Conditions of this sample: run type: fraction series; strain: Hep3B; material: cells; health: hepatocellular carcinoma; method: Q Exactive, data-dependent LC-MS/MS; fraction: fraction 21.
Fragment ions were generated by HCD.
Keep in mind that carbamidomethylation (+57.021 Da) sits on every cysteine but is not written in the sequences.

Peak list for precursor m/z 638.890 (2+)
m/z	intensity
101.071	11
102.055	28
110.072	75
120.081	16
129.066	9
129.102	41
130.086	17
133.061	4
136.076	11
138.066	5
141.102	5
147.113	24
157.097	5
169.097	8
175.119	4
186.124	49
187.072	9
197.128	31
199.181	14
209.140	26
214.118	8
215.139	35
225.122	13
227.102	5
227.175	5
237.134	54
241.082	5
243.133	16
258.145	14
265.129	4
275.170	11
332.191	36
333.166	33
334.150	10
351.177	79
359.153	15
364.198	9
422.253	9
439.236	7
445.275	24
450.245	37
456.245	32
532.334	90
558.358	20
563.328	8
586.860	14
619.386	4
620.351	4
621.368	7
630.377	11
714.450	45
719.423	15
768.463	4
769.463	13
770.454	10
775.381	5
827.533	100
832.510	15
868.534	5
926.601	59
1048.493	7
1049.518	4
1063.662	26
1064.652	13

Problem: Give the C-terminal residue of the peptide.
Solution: Lysine, written K.

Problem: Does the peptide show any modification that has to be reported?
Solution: Modifications to report: none.

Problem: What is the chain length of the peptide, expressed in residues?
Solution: Length: 12 residues.

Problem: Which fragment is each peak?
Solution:
147.113: y1
275.170: y2
332.191: y3
445.275: y4
558.358: y5
714.450: y7
827.533: y8
926.601: y9
1063.662: y10
532.334: y10++
214.118: b2
351.177: b3
450.245: b4
563.328: b5
620.351: b6
719.423: b7
832.510: b8
129.102: y1-H2O
130.086: y1-NH3
258.145: y2-NH3
333.166: b3-H2O
334.150: b3-NH3
186.124: a2
422.253: a4
630.377: precursor-NH3++
157.097: internal GV
199.181: internal LL-CO
209.140: internal VH-CO
227.175: internal LL
237.134: internal VH
101.071: Q immonium
110.072: H immonium

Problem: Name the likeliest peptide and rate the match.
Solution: NVHVLGVLLGQK
Posterior probability: 99%

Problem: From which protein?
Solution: Superkiller complex protein 3 (SKIC3, Q6PGP7), residues 736 to 747.